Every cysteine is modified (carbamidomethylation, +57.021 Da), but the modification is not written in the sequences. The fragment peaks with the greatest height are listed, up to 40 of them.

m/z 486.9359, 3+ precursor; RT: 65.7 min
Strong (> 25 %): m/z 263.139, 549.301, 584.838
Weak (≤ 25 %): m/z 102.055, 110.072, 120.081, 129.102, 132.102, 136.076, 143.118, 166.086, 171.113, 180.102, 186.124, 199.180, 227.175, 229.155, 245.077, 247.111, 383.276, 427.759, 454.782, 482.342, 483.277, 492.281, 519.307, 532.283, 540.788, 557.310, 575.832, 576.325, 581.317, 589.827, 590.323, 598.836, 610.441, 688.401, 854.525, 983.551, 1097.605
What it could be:
1. ILRVKEDENVPF (confident, 99%)
Chemical formula: C66H107N17O20
Theoretical neutral mass: 1457.7878 Da
Explained intensity: 59%
Backbone bonds with an ion: 9 of 11
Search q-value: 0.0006
From protein: Ras-related protein Ral-A (RALA, P11233)
Location: 111-122
Organism: Homo sapiens
Specificity: one end was not made by the enzyme
Stretches of unproven order: E6-D7
Peaks accounted for: 102.06 is E immonium, 120.08 is F immonium, 166.09 is y1, 199.18 is a2, 227.18 is b2, 245.08 is ED internal, 263.14 is y2, 383.28 is b3, 427.76 is b7(2+), 482.34 is b4, 483.28 is b8-18(2+), 492.28 is b8(2+), 540.79 is b9-17(2+), 549.30 is b9(2+), 589.83 is b10-18(2+), 590.32 is b10-17(2+), 598.84 is b10(2+), 610.44 is b5, 983.55 is b8, 1097.61 is b9

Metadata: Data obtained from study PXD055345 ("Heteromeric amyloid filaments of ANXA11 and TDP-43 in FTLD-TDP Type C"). Organism(s): Homo sapiens. Conditions of this sample: material: prefrontal cortex, sarkosyl-insoluble filament extract; clinical group: FTLD-TDP type C; extract: sarkosyl-insoluble, chymotrypsin digest; fraction: 3. Proteolysis was carried out with chymotrypsin. These are HCD spectra acquired on Q Exactive Plus.